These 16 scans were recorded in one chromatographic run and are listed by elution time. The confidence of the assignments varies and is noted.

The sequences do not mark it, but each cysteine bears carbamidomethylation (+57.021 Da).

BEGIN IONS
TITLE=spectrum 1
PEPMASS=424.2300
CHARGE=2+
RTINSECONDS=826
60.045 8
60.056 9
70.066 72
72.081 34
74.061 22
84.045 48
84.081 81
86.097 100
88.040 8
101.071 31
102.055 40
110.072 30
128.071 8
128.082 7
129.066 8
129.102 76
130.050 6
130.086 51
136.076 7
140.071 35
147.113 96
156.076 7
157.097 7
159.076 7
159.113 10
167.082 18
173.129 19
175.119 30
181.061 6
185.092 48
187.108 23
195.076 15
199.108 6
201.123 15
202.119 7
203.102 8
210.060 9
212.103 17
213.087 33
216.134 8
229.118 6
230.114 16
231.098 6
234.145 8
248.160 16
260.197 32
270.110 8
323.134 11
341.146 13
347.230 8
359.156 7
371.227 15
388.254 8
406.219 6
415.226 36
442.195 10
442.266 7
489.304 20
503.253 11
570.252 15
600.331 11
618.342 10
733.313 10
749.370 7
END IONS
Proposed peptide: QTETQLK
Confidence in the match: 99%
Other possibilities: -
Bond coverage: 5 of 6
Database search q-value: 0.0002
From protein: Probable coatomer subunit beta' (copb-2, Q20168)
Position in protein: 865-871
Precursor neutral mass: 846.445 Da
Assignments: 147.113: y1+, 260.197: y2+, 388.254: y3+, 489.304: y4+, 618.342: y5+, 230.114: b2+, 359.156: b3+, 129.102: y1-H2O+, 130.086: y1-NH3+, 371.227: y3-NH3+, 600.331: y5-H2O+, 212.103: b2-H2O+, 213.087: b2-NH3+, 341.146: b3-H2O+, 442.195: b4-H2O+, 570.252: b5-H2O+, 101.071: a1+, 202.119: a2+, 415.226: prec-H2O++, 74.061: imm(T), 84.045: imm(E-H2O), 84.081: imm(K-NH3), 86.097: imm(L/I), 102.055: imm(E)

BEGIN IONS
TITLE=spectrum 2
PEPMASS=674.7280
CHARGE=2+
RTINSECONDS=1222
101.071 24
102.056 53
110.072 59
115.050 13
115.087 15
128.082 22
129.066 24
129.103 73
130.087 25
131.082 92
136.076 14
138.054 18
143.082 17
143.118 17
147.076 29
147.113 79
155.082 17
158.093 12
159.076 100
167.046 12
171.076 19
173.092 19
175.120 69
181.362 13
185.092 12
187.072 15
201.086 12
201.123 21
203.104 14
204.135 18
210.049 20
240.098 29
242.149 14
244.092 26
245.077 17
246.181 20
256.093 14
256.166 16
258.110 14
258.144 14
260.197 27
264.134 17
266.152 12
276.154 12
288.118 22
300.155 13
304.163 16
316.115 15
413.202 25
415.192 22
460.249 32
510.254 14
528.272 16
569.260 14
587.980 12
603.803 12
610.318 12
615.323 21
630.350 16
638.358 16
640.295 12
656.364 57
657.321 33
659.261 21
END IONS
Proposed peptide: unidentified
Precursor neutral mass: 1347.441 Da

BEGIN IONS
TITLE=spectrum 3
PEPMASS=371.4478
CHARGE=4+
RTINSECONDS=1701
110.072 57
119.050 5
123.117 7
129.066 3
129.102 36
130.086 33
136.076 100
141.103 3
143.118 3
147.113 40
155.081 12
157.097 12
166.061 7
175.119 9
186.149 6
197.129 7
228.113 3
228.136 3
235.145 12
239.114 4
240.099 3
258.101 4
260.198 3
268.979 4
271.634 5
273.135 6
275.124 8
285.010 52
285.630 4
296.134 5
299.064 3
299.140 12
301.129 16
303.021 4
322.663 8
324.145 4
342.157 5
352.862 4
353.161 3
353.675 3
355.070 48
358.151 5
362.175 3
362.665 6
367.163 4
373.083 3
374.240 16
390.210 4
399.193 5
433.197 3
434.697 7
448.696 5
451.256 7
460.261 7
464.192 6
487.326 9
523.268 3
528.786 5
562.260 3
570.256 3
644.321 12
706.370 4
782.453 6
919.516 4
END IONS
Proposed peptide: not identified
Precursor neutral mass: 1481.762 Da

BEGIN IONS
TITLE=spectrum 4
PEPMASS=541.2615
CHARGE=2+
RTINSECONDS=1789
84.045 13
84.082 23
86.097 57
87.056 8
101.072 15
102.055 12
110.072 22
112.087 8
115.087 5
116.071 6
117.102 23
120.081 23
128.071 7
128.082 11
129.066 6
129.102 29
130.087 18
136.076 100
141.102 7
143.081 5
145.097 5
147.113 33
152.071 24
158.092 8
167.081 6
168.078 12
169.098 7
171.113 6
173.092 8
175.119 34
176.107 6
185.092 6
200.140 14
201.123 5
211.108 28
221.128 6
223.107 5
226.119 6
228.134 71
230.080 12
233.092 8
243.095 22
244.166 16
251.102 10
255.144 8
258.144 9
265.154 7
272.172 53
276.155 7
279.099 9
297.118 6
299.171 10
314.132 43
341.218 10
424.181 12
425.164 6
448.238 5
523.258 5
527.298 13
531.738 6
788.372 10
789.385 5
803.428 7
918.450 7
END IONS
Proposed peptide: YDNLQTAEK
Confidence in the match: 75%
Other possibilities: -
Precursor neutral mass: 1080.508 Da
Assignments: 147.113: y1+, 276.155: y2+, 448.238: y4+, 803.428: y7+, 918.450: y8+, 279.099: b2+, 129.102: y1-H2O+, 130.087: y1-NH3+, 258.144: y2-H2O+, 788.372: b7-H2O+, 251.102: a2+, 84.045: imm(E-H2O), 84.082: imm(K-NH3), 86.097: imm(L/I), 87.056: imm(N), 101.072: imm(Q), 102.055: imm(E), 136.076: imm(Y)

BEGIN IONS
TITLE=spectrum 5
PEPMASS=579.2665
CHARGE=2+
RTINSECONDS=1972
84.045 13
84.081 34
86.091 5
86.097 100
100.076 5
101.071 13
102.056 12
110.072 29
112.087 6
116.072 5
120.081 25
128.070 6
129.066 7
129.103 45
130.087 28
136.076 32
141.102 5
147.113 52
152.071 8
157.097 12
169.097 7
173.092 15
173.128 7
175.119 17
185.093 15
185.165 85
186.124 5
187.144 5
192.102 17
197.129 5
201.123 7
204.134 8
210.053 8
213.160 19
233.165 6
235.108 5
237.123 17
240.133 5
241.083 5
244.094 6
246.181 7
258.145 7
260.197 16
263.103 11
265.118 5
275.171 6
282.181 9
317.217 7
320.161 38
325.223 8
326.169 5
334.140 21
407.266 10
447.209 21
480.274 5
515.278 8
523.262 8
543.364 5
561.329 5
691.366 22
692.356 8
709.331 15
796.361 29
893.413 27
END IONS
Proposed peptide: YTPSGEANYR
Confidence in the match: 85%
Other possibilities: -
Bond coverage: 5 of 9
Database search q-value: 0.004
From protein: Fibronectin type-III domain-containing protein (let-805, Q9UB28)
Position in protein: 2757-2766
Precursor neutral mass: 1156.518 Da
Assignments: 175.119: y1+, 523.262: y4+, 709.331: y6+, 796.361: y7+, 893.413: y8+, 447.209: y8++, 265.118: b2+, 237.123: a2+, 84.045: imm(E-H2O), 102.056: imm(E), 112.087: imm(R-NH3), 136.076: imm(Y)

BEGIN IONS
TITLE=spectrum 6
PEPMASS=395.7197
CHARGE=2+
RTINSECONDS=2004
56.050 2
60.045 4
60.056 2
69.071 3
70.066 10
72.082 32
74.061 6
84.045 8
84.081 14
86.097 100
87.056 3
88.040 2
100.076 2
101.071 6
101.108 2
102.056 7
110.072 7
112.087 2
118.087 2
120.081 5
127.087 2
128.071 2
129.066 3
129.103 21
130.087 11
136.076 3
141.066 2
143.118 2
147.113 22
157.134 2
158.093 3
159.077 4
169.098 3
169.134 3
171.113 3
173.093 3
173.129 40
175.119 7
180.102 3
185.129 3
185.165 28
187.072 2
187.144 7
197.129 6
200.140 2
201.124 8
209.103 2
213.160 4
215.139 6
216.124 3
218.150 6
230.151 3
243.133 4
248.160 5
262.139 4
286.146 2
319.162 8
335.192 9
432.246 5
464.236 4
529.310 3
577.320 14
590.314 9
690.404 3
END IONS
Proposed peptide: SLSAIGDK
Confidence in the match: 80%
Other possibilities: -
Precursor neutral mass: 789.425 Da
Assignments: 147.113: y1+, 262.139: y2+, 319.162: y3+, 432.246: y4+, 590.314: y6+, 201.124: b2+, 129.103: y1-H2O+, 130.087: y1-NH3+, 60.045: a1+, 173.129: a2+, 141.066: internal SA-H2O, 143.118: internal IG-CO, 157.134: internal AI-CO, 159.077: internal SA, 171.113: internal IG, 185.129: internal AI, 84.081: imm(K-NH3), 86.097: imm(L/I), 88.040: imm(D), 101.108: imm(K)

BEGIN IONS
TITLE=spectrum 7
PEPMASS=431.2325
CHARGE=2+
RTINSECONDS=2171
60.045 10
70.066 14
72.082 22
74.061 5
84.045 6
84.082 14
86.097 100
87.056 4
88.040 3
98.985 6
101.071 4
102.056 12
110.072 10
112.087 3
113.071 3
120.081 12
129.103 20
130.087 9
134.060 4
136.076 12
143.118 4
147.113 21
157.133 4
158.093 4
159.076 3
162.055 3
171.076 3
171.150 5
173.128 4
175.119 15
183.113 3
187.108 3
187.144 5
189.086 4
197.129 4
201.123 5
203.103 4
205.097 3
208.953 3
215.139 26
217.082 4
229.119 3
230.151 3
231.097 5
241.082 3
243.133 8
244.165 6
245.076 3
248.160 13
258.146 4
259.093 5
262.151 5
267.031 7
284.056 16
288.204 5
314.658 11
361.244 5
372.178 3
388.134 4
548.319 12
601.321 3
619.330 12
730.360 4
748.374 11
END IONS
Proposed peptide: LEEELTK
Confidence in the match: 90%
Other possibilities: -
Bond coverage: 6 of 6
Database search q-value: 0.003
Precursor neutral mass: 860.450 Da
Assignments: 147.113: y1+, 248.160: y2+, 361.244: y3+, 619.330: y5+, 748.374: y6+, 243.133: b2+, 372.178: b3+, 129.103: y1-H2O+, 130.087: y1-NH3+, 230.151: y2-H2O+, 601.321: y5-H2O+, 730.360: y6-H2O+, 215.139: a2+, 388.134: internal EEE, 74.061: imm(T), 84.045: imm(E-H2O), 84.082: imm(K-NH3), 86.097: imm(L/I), 102.056: imm(E)

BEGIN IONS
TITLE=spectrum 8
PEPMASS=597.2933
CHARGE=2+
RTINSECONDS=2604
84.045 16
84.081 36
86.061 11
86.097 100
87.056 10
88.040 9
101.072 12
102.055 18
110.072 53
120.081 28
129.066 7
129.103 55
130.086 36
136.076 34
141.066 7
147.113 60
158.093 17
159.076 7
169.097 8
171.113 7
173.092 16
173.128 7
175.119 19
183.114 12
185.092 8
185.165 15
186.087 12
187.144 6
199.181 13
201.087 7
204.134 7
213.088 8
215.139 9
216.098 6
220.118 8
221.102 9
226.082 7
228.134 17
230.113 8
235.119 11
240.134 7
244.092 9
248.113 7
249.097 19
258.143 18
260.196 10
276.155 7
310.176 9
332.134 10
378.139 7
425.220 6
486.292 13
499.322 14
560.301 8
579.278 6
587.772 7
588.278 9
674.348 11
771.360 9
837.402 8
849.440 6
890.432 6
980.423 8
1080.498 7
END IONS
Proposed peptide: INEYNGNELK
Confidence in the match: 99%
Other possibilities: -
Bond coverage: 7 of 9
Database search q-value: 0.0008
From protein: ACid Phosphatase family (acp-7, Q9GUF1)
Position in protein: 230-239
Precursor neutral mass: 1192.572 Da
Assignments: 147.113: y1+, 260.196: y2+, 560.301: y5+, 674.348: y6+, 837.402: y7+, 1080.498: y9+, 228.134: b2+, 129.103: y1-H2O+, 130.086: y1-NH3+, 588.278: prec-H2O++, 84.045: imm(E-H2O), 84.081: imm(K-NH3), 86.097: imm(L/I), 87.056: imm(N), 102.055: imm(E), 136.076: imm(Y)

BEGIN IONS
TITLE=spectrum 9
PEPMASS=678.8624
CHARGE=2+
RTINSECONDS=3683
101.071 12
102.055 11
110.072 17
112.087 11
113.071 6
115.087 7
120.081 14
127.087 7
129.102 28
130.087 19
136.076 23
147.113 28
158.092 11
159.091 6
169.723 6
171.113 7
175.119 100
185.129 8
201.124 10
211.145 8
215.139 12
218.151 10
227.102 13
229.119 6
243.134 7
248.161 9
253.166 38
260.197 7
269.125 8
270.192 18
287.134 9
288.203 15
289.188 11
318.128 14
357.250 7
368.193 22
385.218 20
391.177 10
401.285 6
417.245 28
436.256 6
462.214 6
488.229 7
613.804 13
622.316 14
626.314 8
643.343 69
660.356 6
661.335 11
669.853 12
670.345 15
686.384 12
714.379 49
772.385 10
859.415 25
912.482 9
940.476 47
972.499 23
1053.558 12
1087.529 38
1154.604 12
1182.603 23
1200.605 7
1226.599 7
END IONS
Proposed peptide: not identified
Precursor neutral mass: 1355.710 Da

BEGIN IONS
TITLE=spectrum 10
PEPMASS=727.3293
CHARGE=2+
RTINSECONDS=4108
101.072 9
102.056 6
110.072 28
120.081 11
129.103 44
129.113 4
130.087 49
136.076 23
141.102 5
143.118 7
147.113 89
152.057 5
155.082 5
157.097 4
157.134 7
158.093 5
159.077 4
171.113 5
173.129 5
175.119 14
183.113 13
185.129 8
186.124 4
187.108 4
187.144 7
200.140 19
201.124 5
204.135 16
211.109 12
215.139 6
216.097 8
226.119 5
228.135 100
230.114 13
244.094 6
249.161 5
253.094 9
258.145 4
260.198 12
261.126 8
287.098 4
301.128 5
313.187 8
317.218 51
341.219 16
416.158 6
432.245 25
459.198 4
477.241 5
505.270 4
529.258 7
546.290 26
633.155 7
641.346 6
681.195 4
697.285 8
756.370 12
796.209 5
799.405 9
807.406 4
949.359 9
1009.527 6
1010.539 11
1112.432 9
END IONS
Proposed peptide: unassigned
Precursor neutral mass: 1452.644 Da

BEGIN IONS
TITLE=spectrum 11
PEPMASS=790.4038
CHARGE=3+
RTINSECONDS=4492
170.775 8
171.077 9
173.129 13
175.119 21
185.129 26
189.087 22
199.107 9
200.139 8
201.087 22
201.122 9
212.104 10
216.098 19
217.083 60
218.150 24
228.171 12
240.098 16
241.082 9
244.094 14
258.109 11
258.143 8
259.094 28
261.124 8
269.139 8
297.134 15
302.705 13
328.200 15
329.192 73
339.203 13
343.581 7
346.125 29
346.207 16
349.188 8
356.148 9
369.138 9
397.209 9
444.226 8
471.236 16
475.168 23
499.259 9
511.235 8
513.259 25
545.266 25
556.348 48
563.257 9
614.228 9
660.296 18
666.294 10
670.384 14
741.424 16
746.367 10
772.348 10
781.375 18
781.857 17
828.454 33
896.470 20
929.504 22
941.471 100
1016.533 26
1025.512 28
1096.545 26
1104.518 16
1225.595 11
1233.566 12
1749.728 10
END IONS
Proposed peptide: LAVKPEEEEAEQSTSANPIQAK
Confidence in the match: 99%
Other possibilities: -
Bond coverage: 13 of 21
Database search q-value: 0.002
From protein: SGF29 C-terminal domain-containing protein (CELE_T22B7.4, Q23039)
Position in protein: 290-311
Precursor neutral mass: 2368.190 Da
Assignments: 218.150: y2+, 346.207: y3+, 556.348: y5+, 670.384: y6+, 741.424: y7+, 828.454: y8+, 929.504: y9+, 1016.533: y10+, 185.129: b2+, 896.470: b8+, 1025.512: b9+, 513.259: b9++, 1096.545: b10+, 1225.595: b11+, 200.139: y2-H2O+, 201.122: y2-NH3+, 328.200: y3-H2O+, 339.203: internal PIQ, 614.228: internal PEEEE

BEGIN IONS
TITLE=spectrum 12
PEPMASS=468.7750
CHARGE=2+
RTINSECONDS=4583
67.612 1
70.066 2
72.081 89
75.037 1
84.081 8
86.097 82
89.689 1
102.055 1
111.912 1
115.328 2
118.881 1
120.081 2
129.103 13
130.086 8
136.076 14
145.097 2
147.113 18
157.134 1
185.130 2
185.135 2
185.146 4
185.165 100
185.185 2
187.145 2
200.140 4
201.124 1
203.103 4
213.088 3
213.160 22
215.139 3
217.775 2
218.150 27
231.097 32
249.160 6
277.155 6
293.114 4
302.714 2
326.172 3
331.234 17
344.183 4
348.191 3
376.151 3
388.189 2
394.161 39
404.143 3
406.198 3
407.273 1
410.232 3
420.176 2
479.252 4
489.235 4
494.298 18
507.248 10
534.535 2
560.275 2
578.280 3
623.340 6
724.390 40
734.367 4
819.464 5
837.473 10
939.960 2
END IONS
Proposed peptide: VLTEYLAK
Confidence in the match: 99%
Other possibilities: -
Bond coverage: 7 of 7
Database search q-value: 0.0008
Precursor neutral mass: 935.535 Da
Assignments: 147.113: y1+, 218.150: y2+, 331.234: y3+, 494.298: y4+, 623.340: y5+, 724.390: y6+, 837.473: y7+, 213.160: b2+, 129.103: y1-H2O+, 130.086: y1-NH3+, 200.140: y2-H2O+, 201.124: y2-NH3+, 819.464: y7-H2O+, 410.232: y7-H2O++, 185.165: a2+, 157.134: internal LA-CO, 185.130: internal LA, 187.145: internal LT-CO, 203.103: internal TE-CO, 213.088: internal TE-H2O, 215.139: internal LT, 231.097: internal TE, 249.160: internal YL-CO, 277.155: internal YL, 293.114: internal EY, 326.172: internal LTE-H2O, 344.183: internal LTE, 348.191: internal YLA, 376.151: internal TEY-H2O, 388.189: internal EYL-H2O, 394.161: internal TEY, 406.198: internal EYL, 507.248: internal LTEY, 72.081: imm(V), 84.081: imm(K-NH3), 86.097: imm(L/I), 102.055: imm(E), 136.076: imm(Y)

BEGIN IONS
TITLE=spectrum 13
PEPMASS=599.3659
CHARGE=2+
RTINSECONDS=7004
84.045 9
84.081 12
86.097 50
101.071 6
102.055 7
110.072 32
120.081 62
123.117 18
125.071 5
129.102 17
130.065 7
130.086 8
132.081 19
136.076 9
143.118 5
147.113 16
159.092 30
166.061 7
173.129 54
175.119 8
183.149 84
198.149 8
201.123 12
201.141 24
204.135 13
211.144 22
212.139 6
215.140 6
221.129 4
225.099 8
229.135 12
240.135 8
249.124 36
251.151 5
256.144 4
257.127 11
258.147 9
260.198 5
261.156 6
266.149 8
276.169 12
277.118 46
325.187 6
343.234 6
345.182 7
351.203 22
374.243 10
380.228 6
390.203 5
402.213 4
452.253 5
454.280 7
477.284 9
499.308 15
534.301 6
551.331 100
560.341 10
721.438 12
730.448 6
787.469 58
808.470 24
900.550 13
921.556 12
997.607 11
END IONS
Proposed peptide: TVPIGGISVNLK
Confidence in the match: 99%
Other possibilities: -
Bond coverage: 8 of 11
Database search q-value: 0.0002
From protein: glucuronosyltransferase (ugt-29, H2L0C9)
Position in protein: 271-282
Precursor neutral mass: 1196.717 Da
Assignments: 147.113: y1+, 260.198: y2+, 374.243: y3+, 560.341: y5+, 730.448: y7+, 787.469: y8+, 900.550: y9+, 997.607: y10+, 499.308: y10++, 201.123: b2+, 129.102: y1-H2O+, 130.086: y1-NH3+, 173.129: a2+, 240.135: internal GIS-H2O, 258.147: internal GIS, 325.187: internal PIGG, 84.081: imm(K-NH3), 86.097: imm(L/I)

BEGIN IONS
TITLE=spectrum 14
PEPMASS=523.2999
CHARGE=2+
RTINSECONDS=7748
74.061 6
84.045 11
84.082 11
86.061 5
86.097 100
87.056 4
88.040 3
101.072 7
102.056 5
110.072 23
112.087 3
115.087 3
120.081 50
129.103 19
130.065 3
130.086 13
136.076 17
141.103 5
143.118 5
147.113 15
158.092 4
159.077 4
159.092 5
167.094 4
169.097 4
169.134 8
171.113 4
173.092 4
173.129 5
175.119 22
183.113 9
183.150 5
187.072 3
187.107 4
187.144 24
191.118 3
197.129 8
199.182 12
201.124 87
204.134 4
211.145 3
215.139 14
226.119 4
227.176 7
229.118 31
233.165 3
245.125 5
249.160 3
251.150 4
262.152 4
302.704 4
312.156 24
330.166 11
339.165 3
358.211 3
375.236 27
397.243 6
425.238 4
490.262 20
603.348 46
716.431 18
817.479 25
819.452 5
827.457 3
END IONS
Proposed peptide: DLTIIDLSR
Confidence in the match: 99%
Other possibilities: -
Bond coverage: 7 of 8
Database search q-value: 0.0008
From protein: Protein flightless-1 homolog (fli-1, P34268)
Position in protein: 104-112
Precursor neutral mass: 1044.585 Da
Assignments: 175.119: y1+, 262.152: y2+, 375.236: y3+, 490.262: y4+, 603.348: y5+, 716.431: y6+, 817.479: y7+, 229.118: b2+, 330.166: b3+, 158.092: y1-NH3+, 245.125: y2-NH3+, 358.211: y3-NH3+, 312.156: b3-H2O+, 425.238: b4-H2O+, 88.040: a1+, 201.124: a2+, 187.144: internal LT-CO, 197.129: internal LT-H2O, 199.182: internal II-CO, 215.139: internal LT, 227.176: internal II, 74.061: imm(T), 86.097: imm(L/I), 112.087: imm(R-NH3)

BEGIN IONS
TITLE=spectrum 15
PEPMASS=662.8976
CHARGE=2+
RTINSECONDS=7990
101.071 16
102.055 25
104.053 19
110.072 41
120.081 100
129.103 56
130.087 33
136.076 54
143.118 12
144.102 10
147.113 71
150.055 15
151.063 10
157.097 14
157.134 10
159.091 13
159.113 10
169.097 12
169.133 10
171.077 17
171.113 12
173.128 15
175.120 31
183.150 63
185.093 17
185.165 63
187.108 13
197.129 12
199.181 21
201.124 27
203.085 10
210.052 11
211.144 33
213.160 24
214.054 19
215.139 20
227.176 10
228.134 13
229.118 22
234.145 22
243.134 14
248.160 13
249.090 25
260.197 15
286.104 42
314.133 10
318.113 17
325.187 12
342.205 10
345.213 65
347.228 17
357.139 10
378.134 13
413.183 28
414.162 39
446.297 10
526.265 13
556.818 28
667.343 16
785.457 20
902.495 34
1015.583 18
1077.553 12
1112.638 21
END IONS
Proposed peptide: IVPLNNLDVLSK
Confidence in the match: 99%
Other possibilities: -
Bond coverage: 7 of 11
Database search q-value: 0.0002
From protein: Probable peptide chain release factor 1, mitochondrial (mtrf-1L, O44568)
Position in protein: 126-137
Precursor neutral mass: 1323.781 Da
Assignments: 147.113: y1+, 234.145: y2+, 347.228: y3+, 446.297: y4+, 902.495: y8+, 1015.583: y9+, 1112.638: y10+, 556.818: y10++, 213.160: b2+, 129.103: y1-H2O+, 130.087: y1-NH3+, 185.165: a2+, 325.187: internal PLN, 667.343: internal PLNNLD

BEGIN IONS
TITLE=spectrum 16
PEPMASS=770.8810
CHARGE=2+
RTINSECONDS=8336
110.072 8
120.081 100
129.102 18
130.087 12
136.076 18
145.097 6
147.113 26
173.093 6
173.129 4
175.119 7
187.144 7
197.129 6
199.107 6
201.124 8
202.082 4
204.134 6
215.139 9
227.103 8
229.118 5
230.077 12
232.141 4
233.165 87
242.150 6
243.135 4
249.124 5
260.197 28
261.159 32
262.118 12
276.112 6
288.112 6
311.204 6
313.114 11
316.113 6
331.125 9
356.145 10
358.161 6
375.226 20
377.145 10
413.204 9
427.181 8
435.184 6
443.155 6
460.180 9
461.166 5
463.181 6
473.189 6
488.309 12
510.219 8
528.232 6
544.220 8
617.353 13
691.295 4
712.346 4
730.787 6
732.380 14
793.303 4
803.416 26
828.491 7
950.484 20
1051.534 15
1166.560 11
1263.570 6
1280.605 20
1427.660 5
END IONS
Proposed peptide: IFNDTFADEIDLK
Confidence in the match: 99%
Other possibilities: -
Bond coverage: 12 of 12
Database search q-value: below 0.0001
From protein: Small ribosomal subunit protein uS17m (mrps-17, Q11189)
Position in protein: 110-122
Precursor neutral mass: 1539.747 Da
Assignments: 147.113: y1+, 260.197: y2+, 375.226: y3+, 488.309: y4+, 617.353: y5+, 732.380: y6+, 803.416: y7+, 950.484: y8+, 1051.534: y9+, 1166.560: y10+, 1280.605: y11+, 1427.660: y12+, 261.159: b2+, 129.102: y1-H2O+, 130.087: y1-NH3+, 233.165: a2+, 201.124: internal ID-CO, 202.082: internal ND-CO, 215.139: internal EI-CO, 229.118: internal ID, 230.077: internal ND, 243.135: internal EI, 249.124: internal TF, 262.118: internal FN, 313.114: internal NDT-H2O, 316.113: internal ADE, 331.125: internal NDT, 358.161: internal DEI, 377.145: internal FND, 463.181: internal FADE, 473.189: internal DEID, 120.081: imm(F)

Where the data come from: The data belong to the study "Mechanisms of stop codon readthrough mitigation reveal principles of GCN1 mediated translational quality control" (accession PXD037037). Species listed for the study: Caenorhabditis elegans and Homo sapiens. enzyme=trypsin. Fragmentation by HCD; spectra measured on Q Exactive HF.